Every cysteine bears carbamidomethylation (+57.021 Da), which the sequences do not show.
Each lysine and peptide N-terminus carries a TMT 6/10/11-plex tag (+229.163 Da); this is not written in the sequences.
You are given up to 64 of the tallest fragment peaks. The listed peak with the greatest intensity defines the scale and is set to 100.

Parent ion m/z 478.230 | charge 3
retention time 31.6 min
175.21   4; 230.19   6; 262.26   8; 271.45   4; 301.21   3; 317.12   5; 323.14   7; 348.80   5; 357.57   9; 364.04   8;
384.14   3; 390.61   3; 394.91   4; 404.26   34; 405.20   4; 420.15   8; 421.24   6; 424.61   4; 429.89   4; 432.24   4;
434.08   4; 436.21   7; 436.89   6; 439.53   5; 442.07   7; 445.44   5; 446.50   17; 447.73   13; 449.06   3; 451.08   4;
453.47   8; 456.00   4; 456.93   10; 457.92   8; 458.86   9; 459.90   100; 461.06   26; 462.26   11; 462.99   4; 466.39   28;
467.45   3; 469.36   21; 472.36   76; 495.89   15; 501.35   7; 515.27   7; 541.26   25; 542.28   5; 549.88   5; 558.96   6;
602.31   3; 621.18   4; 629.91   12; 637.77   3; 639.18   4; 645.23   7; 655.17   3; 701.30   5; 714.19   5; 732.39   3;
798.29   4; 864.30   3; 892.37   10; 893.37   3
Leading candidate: SSGPSSCHSAAR (very strong)
Modified residues: only the fixed ones
Explained intensity: 33%
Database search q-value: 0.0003
From protein: Aminopeptidase B (Rnpep, O09175)
Taxon: Rattus norvegicus
Order not fixed by the main ion series: S1-S5, H8-A11
Peak labels: 472.36 [precursor-H2O 3+], 404.26 [y4 or b2], 541.26 [y5], 446.50 [b7 2+], 629.91 [b11 2+], 892.37 [b7], 357.57 [b6-H2O 2+], 645.23 [b5], 701.30 [y6], 542.28 [y5 iso1], 175.21 [y1], 893.37 [b7 iso1], 732.39 [b6]

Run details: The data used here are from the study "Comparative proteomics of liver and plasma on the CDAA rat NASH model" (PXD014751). The sample material stems from Rattus norvegicus. Proteolytic enzyme: trypsin. Data were collected with CID fragmentation on Orbitrap Fusion Lumos. Fragments were measured at unit resolution, so match them within 0.5 m/z.